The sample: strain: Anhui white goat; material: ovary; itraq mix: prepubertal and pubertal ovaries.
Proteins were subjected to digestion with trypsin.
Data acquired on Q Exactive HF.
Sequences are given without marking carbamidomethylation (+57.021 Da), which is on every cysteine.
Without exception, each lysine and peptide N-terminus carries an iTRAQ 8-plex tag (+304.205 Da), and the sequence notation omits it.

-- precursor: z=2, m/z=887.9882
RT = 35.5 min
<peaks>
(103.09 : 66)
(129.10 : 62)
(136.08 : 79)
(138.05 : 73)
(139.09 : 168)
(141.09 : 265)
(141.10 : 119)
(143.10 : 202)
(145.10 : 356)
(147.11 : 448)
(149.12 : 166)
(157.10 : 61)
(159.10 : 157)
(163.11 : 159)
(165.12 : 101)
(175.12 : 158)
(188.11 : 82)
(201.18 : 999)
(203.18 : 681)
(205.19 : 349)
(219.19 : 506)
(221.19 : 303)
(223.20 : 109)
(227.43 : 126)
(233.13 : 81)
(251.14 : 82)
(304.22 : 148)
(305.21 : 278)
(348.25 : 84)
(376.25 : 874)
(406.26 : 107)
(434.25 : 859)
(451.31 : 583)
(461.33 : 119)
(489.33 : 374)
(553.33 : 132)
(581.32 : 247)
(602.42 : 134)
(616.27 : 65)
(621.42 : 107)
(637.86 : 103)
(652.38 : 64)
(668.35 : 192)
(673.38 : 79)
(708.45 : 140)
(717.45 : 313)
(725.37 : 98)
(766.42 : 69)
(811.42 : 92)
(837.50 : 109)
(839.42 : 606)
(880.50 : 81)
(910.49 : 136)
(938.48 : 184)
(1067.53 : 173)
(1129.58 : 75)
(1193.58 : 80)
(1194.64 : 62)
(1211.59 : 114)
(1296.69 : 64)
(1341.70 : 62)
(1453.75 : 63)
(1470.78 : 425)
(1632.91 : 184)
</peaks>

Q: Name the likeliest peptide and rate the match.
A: EFSGNVESGLK
Probability correct: 0.99

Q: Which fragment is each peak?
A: 305.21 (cleaved tag), 406.26 (a1), 434.25 (b1), 451.31 (y1), 553.33 (a2), 581.32 (b2), 621.42 (y3), 668.35 (b3), 708.45 (y4), 725.37 (b4), 811.42 (a5), 837.50 (y5), 839.42 (b5), 910.49 (a6), 938.48 (b6), 1067.53 (b7), 1193.58 (b9-H2O), 1194.64 (y9)

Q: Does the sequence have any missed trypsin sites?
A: Zero.

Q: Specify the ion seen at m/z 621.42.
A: The peak at m/z 621.42 is the ion y3, which here means the last 3 residues (GLK), charge 1+.